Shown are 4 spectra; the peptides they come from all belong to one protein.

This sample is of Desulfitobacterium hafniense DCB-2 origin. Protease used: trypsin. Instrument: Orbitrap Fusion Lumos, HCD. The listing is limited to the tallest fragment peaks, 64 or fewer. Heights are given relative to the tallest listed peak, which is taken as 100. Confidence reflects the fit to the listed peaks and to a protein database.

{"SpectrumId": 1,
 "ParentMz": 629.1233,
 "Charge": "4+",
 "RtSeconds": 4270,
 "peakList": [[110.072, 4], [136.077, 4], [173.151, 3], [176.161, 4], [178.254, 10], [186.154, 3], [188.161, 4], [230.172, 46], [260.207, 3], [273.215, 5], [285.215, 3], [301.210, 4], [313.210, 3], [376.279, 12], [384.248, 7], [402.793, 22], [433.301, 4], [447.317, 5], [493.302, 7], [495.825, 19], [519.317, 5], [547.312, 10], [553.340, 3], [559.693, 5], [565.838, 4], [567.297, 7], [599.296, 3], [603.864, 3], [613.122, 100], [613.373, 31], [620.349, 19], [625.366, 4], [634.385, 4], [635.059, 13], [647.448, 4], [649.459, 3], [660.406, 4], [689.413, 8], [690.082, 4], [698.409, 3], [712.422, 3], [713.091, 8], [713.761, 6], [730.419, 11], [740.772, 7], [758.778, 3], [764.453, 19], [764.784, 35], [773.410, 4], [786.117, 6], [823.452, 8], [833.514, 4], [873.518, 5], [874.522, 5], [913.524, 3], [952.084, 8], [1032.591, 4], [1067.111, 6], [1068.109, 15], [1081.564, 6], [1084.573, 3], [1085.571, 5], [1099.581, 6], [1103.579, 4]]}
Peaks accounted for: y1+ = 376.279, y2+ = 447.317, y3++ = 402.793, y5++ = 495.825, y6++ = 553.340, y7++ = 603.864, y8++ = 660.406, y9+++ = 559.693, y11++ = 952.084, y11+++ = 635.059, y12+++ = 689.413, y13+++ = 713.091, b2-CH4SO+ = 384.248, b3-CH4SO+ = 547.312, b5-CH4SO+ = 773.410, p-CH4SO++++ = 613.122, immonium Y = 136.077, intact tag = 230.172, p-CH4SO++++ iso1 = 613.373
Match: [TMT6plex]-M[Oxidation]AYPEK[TMT6plex]LTDADK[TMT6plex]AK[TMT6plex]
P(correct): 99%
Other candidates: nothing close

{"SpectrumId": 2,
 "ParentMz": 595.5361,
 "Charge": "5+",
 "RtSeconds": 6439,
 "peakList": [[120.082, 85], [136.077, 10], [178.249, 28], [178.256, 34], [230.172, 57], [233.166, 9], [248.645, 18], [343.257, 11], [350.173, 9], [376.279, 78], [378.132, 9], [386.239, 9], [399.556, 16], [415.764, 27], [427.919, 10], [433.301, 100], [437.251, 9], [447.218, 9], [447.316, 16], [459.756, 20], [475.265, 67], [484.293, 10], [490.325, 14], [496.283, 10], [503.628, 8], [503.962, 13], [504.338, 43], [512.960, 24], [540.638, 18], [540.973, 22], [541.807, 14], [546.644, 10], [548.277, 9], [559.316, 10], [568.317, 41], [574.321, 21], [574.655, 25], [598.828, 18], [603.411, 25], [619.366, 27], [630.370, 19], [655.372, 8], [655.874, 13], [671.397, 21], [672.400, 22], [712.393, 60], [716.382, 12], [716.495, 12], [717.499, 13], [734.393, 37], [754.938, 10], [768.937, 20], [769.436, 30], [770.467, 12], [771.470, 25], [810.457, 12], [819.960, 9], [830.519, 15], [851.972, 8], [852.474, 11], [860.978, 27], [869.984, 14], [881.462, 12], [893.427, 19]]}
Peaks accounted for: y1+ = 376.279, y2+ = 433.301, y3+ = 504.338, y4+ = 619.366, y5+ = 734.393, y6+ = 881.462, b3+ = 830.519, b3++ = 415.764, b4++ = 484.293, b5++ = 541.807, b6++ = 598.828, b6+++ = 399.556, b7++ = 655.372, b7+++ = 437.251, b8++ = 712.393, b8+++ = 475.265, b9++ = 768.937, b9+++ = 512.960, b10+++ = 546.644, b11++ = 869.984, y5-H2O+ = 716.382, b10-H2O++ = 810.457, b11-H2O++ = 860.978, FDD internal = 378.132, immonium F = 120.082, intact tag = 230.172, b7++ iso1 = 655.874, b9++ iso1 = 769.436
Match: [TMT6plex]-QK[TMT6plex]DHDNLNITTVAALFDDAGK[TMT6plex]
P(correct): 99%
Other candidates: nothing close

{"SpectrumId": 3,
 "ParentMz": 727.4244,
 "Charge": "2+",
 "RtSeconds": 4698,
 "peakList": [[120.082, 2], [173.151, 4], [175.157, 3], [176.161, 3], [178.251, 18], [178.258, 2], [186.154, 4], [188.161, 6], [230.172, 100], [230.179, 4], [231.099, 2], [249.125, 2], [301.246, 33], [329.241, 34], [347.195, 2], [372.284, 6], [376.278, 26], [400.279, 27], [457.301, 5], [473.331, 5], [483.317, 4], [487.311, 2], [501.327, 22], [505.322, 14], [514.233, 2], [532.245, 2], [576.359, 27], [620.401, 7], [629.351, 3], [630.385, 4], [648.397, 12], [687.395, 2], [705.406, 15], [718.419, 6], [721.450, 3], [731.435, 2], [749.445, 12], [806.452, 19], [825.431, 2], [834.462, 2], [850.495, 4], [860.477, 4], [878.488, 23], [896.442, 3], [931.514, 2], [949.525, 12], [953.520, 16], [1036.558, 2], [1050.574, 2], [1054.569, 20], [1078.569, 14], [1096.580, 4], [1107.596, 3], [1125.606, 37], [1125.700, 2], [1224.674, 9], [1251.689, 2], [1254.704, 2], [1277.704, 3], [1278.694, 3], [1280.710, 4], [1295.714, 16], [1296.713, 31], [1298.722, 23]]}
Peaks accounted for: y1+ = 376.278, y2+ = 505.322, y3+ = 576.359, y4+ = 705.406, y5+ = 806.452, y6+ = 953.520, y7+ = 1054.569, y8+ = 1125.606, b1+ = 329.241, b2+ = 400.279, b3+ = 501.327, b4+ = 648.397, b5+ = 749.445, b6+ = 878.488, b7+ = 949.525, b8+ = 1078.569, y2-H2O+ = 487.311, y4-H2O+ = 687.395, y7-H2O+ = 1036.558, y8-H2O+ = 1107.596, b3-H2O+ = 483.317, b4-H2O+ = 630.385, b5-H2O+ = 731.435, b6-H2O+ = 860.477, b7-H2O+ = 931.514, a1+ = 301.246, a2+ = 372.284, a3+ = 473.331, a4+ = 620.401, a5+ = 721.450, a6+ = 850.495, a8+ = 1050.574, p-H2O++ = 718.419, TE internal = 231.099, TF internal = 249.125, immonium F = 120.082, intact tag = 230.172
Match: [TMT6plex]-VATFTEAEK[TMT6plex]
P(correct): 99%
Other candidates: nothing close

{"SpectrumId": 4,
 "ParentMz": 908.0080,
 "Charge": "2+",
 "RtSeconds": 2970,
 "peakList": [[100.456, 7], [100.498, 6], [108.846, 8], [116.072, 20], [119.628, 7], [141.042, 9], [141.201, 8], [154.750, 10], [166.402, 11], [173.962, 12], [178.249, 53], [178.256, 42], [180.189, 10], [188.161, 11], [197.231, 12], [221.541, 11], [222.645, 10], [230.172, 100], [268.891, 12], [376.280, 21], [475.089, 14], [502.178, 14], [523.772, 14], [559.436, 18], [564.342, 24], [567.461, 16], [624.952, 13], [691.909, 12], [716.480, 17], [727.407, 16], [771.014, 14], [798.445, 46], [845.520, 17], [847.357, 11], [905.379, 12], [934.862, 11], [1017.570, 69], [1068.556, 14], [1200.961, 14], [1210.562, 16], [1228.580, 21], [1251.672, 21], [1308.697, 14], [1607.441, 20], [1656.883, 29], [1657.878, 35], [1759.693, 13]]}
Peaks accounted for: y1+ = 376.280, y3+ = 564.342, y4+ = 727.407, y5+ = 798.445, y9+ = 1228.580, b2+ = 716.480, b3+ = 845.520, b5+ = 1017.570, b7+ = 1251.672, b8+ = 1308.697, y9-H2O+ = 1210.562, a1+ = 559.436, intact tag = 230.172
Match: [TMT6plex]-K[TMT6plex]EEGDAYGMK[TMT6plex]
P(correct): 99%
Other candidates: nothing close

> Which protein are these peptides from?
Peptidoglycan-binding LysM (Dhaf_2242, B8FSR2).

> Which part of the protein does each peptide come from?
QKDHDNLNITTVAALFDDAGK (158-178), KEEGDAYGMK (222-231), MAYPEKLTDADKAK (276-289), VATFTEAEK (290-298).

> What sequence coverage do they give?
The sequence coverage is 54 of 334 residues, equal to 16%.